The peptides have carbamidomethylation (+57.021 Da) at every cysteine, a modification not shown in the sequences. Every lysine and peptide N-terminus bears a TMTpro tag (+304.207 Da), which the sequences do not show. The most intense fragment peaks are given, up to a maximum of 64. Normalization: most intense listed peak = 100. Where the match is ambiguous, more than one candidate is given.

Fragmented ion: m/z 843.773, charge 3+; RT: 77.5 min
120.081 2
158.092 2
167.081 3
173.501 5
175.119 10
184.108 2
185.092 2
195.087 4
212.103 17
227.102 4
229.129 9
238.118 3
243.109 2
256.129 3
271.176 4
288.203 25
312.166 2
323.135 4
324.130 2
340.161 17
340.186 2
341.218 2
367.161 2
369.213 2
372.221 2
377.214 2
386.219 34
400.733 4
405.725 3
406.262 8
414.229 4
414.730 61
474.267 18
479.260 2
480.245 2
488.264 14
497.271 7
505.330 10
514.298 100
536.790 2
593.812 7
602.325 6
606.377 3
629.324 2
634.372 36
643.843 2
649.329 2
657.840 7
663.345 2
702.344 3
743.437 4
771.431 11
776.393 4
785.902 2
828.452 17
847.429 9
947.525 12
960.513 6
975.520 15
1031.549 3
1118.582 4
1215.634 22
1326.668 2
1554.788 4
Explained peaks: 175.119 is y1; 288.203 is y2; 514.298 is y4; 629.324 is y5; 776.393 is y6; 847.429 is y7; 960.513 is y8; 1031.549 is y9; 1118.582 is y10; 1215.634 is y11; 1554.788 is y14; 406.262 is b1; 505.330 is b2; 634.372 is b3; 771.431 is b4; 386.219 is b4^2; 828.452 is b5; 414.730 is b5^2; 975.520 is b6; 488.264 is b6^2; 536.790 is b7^2; 593.812 is b8^2; 657.840 is b9^2; 158.092 is y1-NH3; 271.176 is y2-NH3; 497.271 is y4-NH3; 1326.668 is y12-NH3; 663.345 is y12-H2O^2; 377.214 is b4-H2O^2; 405.725 is b5-H2O^2; 479.260 is b6-H2O^2; 649.329 is b9-NH3^2; 606.377 is a3; 743.437 is a4; 947.525 is a6; 167.081 is int(PS-H2O); 184.108 is int(PN-CO); 185.092 is int(PS); 195.087 is int(HG); 212.103 is int(PN); 227.102 is int(PE); 238.118 is int(PSA-H2O); 243.109 is int(NQ); 256.129 is int(PSA); 324.130 is int(EHG); 340.161 is int(PNQ); 340.186 is int(PEL); 369.213 is int(PSAL); 120.081 is Imm-F
Putative peptide: TVEHGFPNQPSALAFDPELR, probability 0.99
PTMs: only the fixed ones; Explained intensity: 89%; Backbone bonds with an ion: 18 of 19; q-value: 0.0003; Protein match: Lethal(2) giant larvae protein homolog 1 (Llgl1, Q8K4K5); Location: 28-47; Measured neutral mass: 2528.297 Da; Stretches of unproven order: P17-E18

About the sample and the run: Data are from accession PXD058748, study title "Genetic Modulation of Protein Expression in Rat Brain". Taxon: Rattus norvegicus. Conditions of this sample: material: whole brain. Protein digestion was performed with trypsin. The instrument in this experiment was Orbitrap Fusion; ions were fragmented by HCD.